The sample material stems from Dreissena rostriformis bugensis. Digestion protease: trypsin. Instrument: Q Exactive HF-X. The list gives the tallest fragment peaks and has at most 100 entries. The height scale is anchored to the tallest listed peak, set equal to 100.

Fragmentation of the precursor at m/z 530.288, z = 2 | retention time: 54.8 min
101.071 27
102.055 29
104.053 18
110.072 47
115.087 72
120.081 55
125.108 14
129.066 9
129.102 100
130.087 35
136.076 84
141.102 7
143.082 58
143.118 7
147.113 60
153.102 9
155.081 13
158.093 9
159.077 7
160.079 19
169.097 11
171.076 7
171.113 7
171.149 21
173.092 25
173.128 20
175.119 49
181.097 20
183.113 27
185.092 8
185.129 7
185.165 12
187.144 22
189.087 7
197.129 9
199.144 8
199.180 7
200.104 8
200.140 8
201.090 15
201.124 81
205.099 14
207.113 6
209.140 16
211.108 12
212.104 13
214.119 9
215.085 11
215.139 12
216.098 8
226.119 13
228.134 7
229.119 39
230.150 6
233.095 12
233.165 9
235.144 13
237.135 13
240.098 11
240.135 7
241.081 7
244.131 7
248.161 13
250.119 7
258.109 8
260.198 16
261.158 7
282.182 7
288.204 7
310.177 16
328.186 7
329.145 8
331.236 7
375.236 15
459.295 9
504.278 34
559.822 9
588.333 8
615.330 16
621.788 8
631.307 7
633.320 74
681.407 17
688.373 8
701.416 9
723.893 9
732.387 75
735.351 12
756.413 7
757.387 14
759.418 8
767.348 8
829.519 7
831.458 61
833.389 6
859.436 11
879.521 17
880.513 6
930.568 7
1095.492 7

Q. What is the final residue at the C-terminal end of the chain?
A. R = arginine.

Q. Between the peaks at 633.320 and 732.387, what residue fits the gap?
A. The gap amounts to 99.067; the matching residue is valine (V) at residue mass 99.068.

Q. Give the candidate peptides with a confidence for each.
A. EVVVEETVR (prob. 0.99)

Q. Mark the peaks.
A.
a1 102.055
y1-NH3 158.093
y1 175.119
a2 201.124
b2-H2O 211.108
b2 229.119
y4-NH3++ 244.131
b3-H2O 310.177
b3 328.186
y3 375.236
y4 504.278
y5 633.320
y6 732.387
y7 831.458
Apparently also in the isolation window: AAAEQSTTKLEQAIK, charge 3, m/z 530.29; its peaks: b2 143.082, y1 147.113, b3 214.119, y2 260.198, y3 331.236, y4 459.295, y5 588.333, y6 701.416, y7 829.519, y8 930.568